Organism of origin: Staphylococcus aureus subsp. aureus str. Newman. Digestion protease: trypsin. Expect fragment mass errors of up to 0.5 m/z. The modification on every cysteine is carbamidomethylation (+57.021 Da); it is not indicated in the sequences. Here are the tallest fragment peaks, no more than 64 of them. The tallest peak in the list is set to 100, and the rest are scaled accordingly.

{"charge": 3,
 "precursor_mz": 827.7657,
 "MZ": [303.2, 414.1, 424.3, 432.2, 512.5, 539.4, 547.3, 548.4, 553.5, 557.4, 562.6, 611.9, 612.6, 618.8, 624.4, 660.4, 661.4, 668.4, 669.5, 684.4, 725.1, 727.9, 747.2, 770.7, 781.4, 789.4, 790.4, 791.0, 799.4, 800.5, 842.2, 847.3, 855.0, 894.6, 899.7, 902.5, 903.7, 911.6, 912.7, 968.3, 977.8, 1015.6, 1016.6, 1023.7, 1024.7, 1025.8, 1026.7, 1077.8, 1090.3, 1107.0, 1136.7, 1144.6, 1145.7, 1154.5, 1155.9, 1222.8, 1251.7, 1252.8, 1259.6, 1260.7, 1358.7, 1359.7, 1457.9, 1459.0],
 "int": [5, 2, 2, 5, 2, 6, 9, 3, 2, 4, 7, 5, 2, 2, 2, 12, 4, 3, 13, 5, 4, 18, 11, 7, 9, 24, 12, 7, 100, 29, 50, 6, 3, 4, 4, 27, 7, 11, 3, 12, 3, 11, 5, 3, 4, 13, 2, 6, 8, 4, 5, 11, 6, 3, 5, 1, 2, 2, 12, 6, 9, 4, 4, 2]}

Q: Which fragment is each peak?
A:
* 303.2 = y2 +QR
* 432.2 = y3 +E
* 547.3 = y4 +D
* 660.4 = y5 +L
* 789.4 = y6 +E
* 902.5 = y7 +L
* 1015.6 = y8 +I
* 1144.6 = y9 +E
* 1259.6 = y10 +D
* 1358.7 = y11 +V
* 1457.9 = y12 +V
* 842.2 = y14++ +PK
* 899.7 = y15++ +D
* 747.2 = y19+++
* 512.5 = b4
* 684.4 = b6 +GD
* 799.4 = b7 +D
* 1024.7 = b9 +PK
* 562.6 = b10++ +V
* 1222.8 = b11 +V
* 611.9 = b11++
* 669.5 = b12++ +D
* 847.3 = b15++ +EIL
* 911.6 = b16++ +E
* 968.3 = b17++ +L
* 1025.8 = b18++ +D
* 1090.3 = b19++ +E
* 781.4 = b7-H2O or b14-H2O++
* 548.4 = y4 iso1
* 661.4 = y5 iso1
* 790.4 = y6 iso1
* 800.5 = b7 iso1
* 903.7 = y7 iso1
* 1145.7 = y9 iso1
* 1260.7 = y10 iso1
* 1359.7 = y11 iso1
* 1459.0 = y12 iso1

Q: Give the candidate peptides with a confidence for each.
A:
1. IELRGDDPKVVDEILELDEQR (very strong, 99%)

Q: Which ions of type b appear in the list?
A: b4, b6, b7, b9, b10, b11, b12, b15, b16, b17, b18 and b19.